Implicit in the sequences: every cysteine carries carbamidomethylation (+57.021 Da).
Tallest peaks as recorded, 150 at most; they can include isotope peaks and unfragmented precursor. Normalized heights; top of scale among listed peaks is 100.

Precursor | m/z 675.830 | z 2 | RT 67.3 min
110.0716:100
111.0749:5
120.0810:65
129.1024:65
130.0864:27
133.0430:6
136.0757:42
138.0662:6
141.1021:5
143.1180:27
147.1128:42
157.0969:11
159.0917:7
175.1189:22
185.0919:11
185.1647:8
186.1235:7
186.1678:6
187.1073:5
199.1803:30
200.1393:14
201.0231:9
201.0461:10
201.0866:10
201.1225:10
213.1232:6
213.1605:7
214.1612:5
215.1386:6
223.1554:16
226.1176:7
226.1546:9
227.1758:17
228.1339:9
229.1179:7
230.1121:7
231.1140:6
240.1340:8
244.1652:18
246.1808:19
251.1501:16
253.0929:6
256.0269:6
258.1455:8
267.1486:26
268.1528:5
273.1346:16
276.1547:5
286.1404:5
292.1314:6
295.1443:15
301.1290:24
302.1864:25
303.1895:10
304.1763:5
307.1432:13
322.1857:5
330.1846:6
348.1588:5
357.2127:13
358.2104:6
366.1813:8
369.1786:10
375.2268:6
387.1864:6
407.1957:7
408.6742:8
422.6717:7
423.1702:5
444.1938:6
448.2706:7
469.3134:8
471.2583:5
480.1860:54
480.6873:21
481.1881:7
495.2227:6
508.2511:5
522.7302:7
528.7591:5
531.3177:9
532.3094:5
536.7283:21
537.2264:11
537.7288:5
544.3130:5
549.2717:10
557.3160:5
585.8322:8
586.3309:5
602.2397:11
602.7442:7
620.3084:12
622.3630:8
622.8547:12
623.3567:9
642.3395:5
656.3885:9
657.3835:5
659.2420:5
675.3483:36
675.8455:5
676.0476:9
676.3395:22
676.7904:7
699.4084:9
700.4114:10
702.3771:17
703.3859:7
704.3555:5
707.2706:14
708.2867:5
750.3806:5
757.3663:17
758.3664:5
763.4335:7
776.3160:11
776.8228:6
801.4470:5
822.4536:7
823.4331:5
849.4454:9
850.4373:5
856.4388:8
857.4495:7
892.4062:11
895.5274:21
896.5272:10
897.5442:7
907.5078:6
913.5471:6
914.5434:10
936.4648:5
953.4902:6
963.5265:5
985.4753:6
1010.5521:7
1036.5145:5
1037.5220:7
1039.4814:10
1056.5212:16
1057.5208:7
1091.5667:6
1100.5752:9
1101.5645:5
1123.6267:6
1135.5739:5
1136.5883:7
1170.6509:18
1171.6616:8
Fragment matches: 147.11 [y1]; 307.14 [y2]; 549.27 [y4]; 620.31 [y5]; 757.37 [y6]; 856.44 [y7]; 985.48 [y8]; 1056.52 [y9]; 528.76 [y9(2+)]; 295.14 [b2]; 366.18 [b3]; 495.22 [b4]; 129.10 [y1-H2O]; 130.09 [y1-NH3]; 1039.48 [y9-NH3]; 267.15 [a2]; 322.19 [internal HAL]; 110.07 [imm(H)]; 120.08 [imm(F)]; 133.04 [imm(C(cam))]; 111.07 [imm(H)+i]; 268.15 [a2+i]; 758.37 [y6+i]; 857.45 [y7+i]; 1057.52 [y9+i]
Shortlist:
1. FFAEVHALECK (0.99)
Modified residues: only the fixed ones
Monoisotopic mass: 1349.6438 Da
Intensity explained: 28%
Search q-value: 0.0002
Order taken from the database: L8-E9

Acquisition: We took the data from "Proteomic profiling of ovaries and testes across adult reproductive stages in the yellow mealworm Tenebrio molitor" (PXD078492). In terms of species, the sample is from Tenebrio molitor. Gonad proteins digested to peptides; EASY-nLC 1200 with C18 trap and 15 cm analytical column, 120-min gradient, Q Exactive HF, data-dependent acquisition. The sample: material: ovary; time: 1 days post-eclosion. The sample was digested using trypsin. Fragmentation was carried out by HCD, with Q Exactive HF as the instrument.